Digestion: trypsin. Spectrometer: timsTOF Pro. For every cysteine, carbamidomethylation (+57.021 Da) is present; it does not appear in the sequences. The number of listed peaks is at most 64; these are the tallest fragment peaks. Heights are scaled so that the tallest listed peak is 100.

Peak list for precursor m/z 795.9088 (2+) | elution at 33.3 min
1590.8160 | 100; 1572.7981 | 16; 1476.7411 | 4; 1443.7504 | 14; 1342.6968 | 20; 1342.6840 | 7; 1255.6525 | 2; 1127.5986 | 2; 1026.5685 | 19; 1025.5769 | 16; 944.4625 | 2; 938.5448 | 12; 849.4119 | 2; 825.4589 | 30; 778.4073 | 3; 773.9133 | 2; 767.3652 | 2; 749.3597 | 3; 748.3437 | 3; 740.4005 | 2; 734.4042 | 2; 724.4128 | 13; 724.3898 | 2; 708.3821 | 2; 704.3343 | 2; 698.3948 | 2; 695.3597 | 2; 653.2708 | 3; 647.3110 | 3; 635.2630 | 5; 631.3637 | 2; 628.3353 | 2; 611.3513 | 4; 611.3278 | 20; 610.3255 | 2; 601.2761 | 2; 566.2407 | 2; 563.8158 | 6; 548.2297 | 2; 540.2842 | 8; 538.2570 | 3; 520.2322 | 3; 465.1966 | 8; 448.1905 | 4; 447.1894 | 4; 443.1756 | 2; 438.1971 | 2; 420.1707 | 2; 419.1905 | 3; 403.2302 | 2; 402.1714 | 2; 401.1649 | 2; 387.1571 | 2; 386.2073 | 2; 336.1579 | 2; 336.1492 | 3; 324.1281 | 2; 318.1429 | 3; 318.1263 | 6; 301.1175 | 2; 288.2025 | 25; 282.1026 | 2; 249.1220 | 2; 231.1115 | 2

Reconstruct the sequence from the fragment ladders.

Charge 2+ and m/z 795.9088 put the neutral mass of the precursor at 1589.803 Da.

Beginning at water plus a proton (19.018), read the y ions from the C-terminus:
y2 288.2025: +269.1847 = a gap that may be L/I + R (this step gives no order)
y3 403.2302: +115.0277 = D
y4 540.2842: +137.0540 = H
y5 611.3278: +71.0436 = A
y6 724.4128: +113.0850 = L/I
y7 825.4589: +101.0461 = T
y8 938.5448: +113.0859 = L/I
y9 1025.5769: +87.0321 = S
y11 1255.6525: +230.0756 = a gap that may be E + T (this step gives no order)
y12 1342.6968: +87.0443 = S
y13 1443.7504: +101.0536 = T
Taking the last y ion from MH+ leaves 147.06 = F

For the b series, read from the N-terminus and start from a proton (1.007):
b2 249.1220: +248.1147 = a gap that may be F + T (this step gives no order)
b3 336.1579: +87.0359 = S
b4 465.1966: +129.0387 = E
b5 566.2407: +101.0441 = T
b6 653.2708: +87.0301 = S

Partial sequence: FTSETSLTLAHD<269.1847>. Mass does not tell L from I, so L stands for either.

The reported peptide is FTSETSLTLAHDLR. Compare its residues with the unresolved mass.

The gap of 269.1847 is LR, calculated 269.185.
The whole peptide comes to 1589.805 Da, against 1589.803 measured.

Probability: 0.99
Fragment matches: 288.20: y(2); 403.23: y(3); 540.28: y(4); 611.33: y(5); 724.41: y(6); 825.46: y(7); 938.54: y(8); 1025.58: y(9); 563.82: y(10)++; 1255.65: y(11); 628.34: y(11)++; 1342.70: y(12); 1443.75: y(13); 249.12: b(2); 336.16: b(3); 465.20: b(4); 566.24: b(5); 653.27: b(6); 386.21: y(3)-NH3; 231.11: b(2)-H2O; 318.14: b(3)-H2O; 447.19: b(4)-H2O; 548.23: b(5)-H2O; 635.26: b(6)-H2O; 748.34: b(7)-H2O; 849.41: b(8)-H2O; 1590.82: precursor; 324.13: int(AHD)